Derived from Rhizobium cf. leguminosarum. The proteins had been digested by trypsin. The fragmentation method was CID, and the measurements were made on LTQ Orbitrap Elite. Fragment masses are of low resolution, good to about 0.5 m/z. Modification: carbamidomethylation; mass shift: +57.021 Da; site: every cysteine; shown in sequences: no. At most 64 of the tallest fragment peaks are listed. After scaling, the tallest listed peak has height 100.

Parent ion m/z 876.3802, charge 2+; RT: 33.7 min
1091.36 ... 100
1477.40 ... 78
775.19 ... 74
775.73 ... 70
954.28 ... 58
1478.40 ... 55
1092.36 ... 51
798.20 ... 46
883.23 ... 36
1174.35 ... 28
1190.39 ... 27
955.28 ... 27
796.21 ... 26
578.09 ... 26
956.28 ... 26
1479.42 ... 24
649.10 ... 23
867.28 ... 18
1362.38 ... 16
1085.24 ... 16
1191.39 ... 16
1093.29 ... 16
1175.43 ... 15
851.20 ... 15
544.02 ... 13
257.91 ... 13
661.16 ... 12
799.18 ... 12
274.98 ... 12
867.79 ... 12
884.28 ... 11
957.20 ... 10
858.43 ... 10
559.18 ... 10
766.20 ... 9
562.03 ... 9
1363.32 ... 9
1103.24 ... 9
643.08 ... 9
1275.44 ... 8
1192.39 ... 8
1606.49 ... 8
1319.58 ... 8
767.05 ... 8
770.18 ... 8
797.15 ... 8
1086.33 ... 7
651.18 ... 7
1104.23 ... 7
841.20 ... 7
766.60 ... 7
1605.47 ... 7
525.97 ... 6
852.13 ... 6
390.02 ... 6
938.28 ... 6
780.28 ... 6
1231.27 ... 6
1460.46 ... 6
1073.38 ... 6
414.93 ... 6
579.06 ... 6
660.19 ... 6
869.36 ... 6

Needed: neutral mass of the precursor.
It is 1750.746 Da, since (m/z − 1.00728) × 2 gives that value.

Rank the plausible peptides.
SDTEEVHASFAGMDQK (99%)

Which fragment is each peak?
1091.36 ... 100 y10
1477.40 ... 78 b14
775.19 ... 74 y14 2+
775.73 ... 70 none
954.28 ... 58 y9
1478.40 ... 55 b14 iso1
1092.36 ... 51 y10 iso1
798.20 ... 46 b7
883.23 ... 36 y8
1174.35 ... 28 b11
1190.39 ... 27 y11
955.28 ... 27 y9 iso1
796.21 ... 26 y7
578.09 ... 26 y5
956.28 ... 26 b9
1479.42 ... 24 none
649.10 ... 23 y6
867.28 ... 18 precursor-H2O 2+
1362.38 ... 16 b13
1085.24 ... 16 b10-H2O
1191.39 ... 16 y11 iso1
1093.29 ... 16 none
1175.43 ... 15 b11 iso1
851.20 ... 15 b8-H2O
544.02 ... 13 b5-H2O
257.91 ... 13 y2-NH3
661.16 ... 12 b6
799.18 ... 12 b7 iso1
274.98 ... 12 y2
867.79 ... 12 none
884.28 ... 11 y8 iso1
957.20 ... 10 b9 iso1
858.43 ... 10 none
559.18 ... 10 none
766.20 ... 9 y14-H2O 2+
562.03 ... 9 b5
1363.32 ... 9 b13 iso1
1103.24 ... 9 b10
643.08 ... 9 b6-H2O
1275.44 ... 8 none
1192.39 ... 8 none
1606.49 ... 8 b15 iso1
1319.58 ... 8 y12
767.05 ... 8 none
770.18 ... 8 a7
797.15 ... 8 y7 iso1
1086.33 ... 7 none
651.18 ... 7 y12-H2O 2+
1104.23 ... 7 b10 iso1
841.20 ... 7 a8
766.60 ... 7 none
1605.47 ... 7 b15
525.97 ... 6 none
852.13 ... 6 b8-H2O iso1
390.02 ... 6 y3
938.28 ... 6 b9-H2O
780.28 ... 6 b7-H2O
1231.27 ... 6 b12
1460.46 ... 6 b14-NH3
1073.38 ... 6 y10-H2O
414.93 ... 6 b4-H2O
579.06 ... 6 y5 iso1
660.19 ... 6 y12 2+
869.36 ... 6 b8

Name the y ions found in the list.
y2, y3, y5, y6, y7, y8, y9, y10, y11, y12 and y14.

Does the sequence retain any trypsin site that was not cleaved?
Zero missed sites.

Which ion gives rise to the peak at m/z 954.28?
You are looking at y9 at m/z 954.28, which corresponds to the last 9 residues (ASFAGMDQK), charge 1+.